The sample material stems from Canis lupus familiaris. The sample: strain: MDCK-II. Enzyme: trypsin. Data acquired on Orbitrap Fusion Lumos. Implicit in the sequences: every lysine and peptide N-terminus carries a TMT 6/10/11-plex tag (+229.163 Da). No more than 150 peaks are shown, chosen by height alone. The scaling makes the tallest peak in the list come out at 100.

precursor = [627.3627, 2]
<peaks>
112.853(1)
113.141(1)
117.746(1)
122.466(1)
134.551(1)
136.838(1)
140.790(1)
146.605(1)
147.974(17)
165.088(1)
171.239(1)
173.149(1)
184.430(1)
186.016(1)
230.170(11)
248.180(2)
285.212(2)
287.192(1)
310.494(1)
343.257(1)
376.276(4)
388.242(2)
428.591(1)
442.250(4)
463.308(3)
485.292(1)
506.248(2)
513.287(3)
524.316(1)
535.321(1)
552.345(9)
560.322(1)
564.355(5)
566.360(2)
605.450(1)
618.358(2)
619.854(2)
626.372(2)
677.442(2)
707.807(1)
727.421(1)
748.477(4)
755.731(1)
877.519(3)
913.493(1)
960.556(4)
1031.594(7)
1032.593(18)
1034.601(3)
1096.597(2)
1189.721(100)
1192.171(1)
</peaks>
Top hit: M[Oxidation]EALTSK
Estimated confidence: fairly high
Elemental formula: C48[13C]8H98N10[15N]2O17S
Calculated monoisotopic mass: 1252.7103 Da
Mass error: +0.5 ppm
Share of listed intensity explained: 19%
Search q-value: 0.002
Protein's organism: Canis lupus
Measured neutral mass: 1252.711 Da
Stretches of unproven order: none
Fragment ions: tag ion (230.170); y1+ (376.276); b2-CH4SO+ (442.250); y2+ (463.308); b2+ (506.248); b3-CH4SO+ (513.287); y3+ (564.355); precursor-H2O++ (618.358); b4-CH4SO+ (626.372); y4+ (677.442); b5-CH4SO+ (727.421); y5+ (748.477); y6+ (877.519)